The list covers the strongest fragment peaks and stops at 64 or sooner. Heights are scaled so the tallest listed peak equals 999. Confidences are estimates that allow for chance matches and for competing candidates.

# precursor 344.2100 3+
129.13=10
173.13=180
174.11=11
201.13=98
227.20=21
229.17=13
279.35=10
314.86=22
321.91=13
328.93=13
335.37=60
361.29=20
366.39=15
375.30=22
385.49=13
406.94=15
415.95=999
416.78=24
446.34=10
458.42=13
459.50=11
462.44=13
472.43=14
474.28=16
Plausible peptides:
1. SIVKEVLDK (prob. 99%)
Theoretical neutral mass: 1029.6070 Da
Explained intensity: 80%
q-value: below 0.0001
Measured neutral mass: 1029.608 Da
Labelled peaks: [(375.30, "y3"), (415.95, "y7++"), (201.13, "b2"), (173.13, "a2")]

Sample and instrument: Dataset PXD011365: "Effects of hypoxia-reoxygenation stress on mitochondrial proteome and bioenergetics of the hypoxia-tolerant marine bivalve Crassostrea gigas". The sample material stems from Magallana gigas. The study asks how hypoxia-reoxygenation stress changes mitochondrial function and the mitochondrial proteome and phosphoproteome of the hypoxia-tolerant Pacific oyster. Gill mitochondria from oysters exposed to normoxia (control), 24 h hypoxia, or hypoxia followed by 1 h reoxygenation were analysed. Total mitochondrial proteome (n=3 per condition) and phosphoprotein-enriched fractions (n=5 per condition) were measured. Sample details: material: gill mitochondria; extract: phosphoprotein-enriched mitochondrial proteins. The proteins were cleaved with trypsin. Low-resolution MS/MS; allow 0.5 m/z on fragment masses.